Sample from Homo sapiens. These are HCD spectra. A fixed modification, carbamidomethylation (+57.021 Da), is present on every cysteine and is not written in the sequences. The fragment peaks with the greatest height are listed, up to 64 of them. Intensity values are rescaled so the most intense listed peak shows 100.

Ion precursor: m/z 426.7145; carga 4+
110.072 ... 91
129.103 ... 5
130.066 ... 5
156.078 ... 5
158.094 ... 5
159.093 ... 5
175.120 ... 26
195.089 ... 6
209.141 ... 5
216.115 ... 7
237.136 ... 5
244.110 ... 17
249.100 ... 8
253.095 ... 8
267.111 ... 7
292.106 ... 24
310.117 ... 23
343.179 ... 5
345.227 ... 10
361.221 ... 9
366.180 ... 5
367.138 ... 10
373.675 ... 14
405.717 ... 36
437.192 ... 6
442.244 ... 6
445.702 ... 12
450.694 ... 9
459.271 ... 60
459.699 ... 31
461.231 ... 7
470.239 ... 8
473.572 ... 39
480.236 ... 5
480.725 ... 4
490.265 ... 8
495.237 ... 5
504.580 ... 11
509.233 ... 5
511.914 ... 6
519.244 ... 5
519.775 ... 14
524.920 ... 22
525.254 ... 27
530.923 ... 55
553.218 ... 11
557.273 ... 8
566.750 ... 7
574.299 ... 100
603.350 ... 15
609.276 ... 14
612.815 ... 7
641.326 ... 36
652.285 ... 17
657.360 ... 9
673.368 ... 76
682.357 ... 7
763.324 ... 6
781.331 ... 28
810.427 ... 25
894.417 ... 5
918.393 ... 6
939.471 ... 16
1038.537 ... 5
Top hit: LGDHGWVEHVDNGIR [firm, 99%]
Calculated monoisotopic mass: 1702.8176 Da
Precursor error: +6.6 ppm
Backbone bonds with an ion: 13 of 14
Precursor neutral mass: 1702.829 Da
Order not fixed by the main ion series: G13-I14
Peaks accounted for:
- 110.072: H immonium
- 158.094: y(1)-NH3
- 159.093: W immonium
- 175.120: y(1)
- 195.089: internal HG
- 209.141: internal HV-CO
- 216.115: internal GW-CO
- 237.136: internal HV
- 244.110: internal GW
- 249.100: internal EH-H2O
- 253.095: internal DH
- 267.111: internal EH
- 310.117: internal GDH
- 343.179: internal GWV
- 345.227: y(3)
- 366.180: internal VEH
- 367.138: internal GDHG
- 405.717: y(7)++
- 442.244: y(4)-NH3
- 459.271: y(4)
- 461.231: y(8)-H2O++
- 470.239: y(8)++
- 473.572: y(12)+++
- 480.236: internal HGWV
- 511.914: y(13)+++
- 519.775: y(9)++
- 530.923: y(14)+++
- 557.273: y(5)-NH3
- 574.299: y(5)
- 612.815: y(10)++
- 641.326: y(11)++
- 673.368: y(6)
- 810.427: y(7)
- 894.417: b(8)
- 939.471: y(8)
- 1038.537: y(9)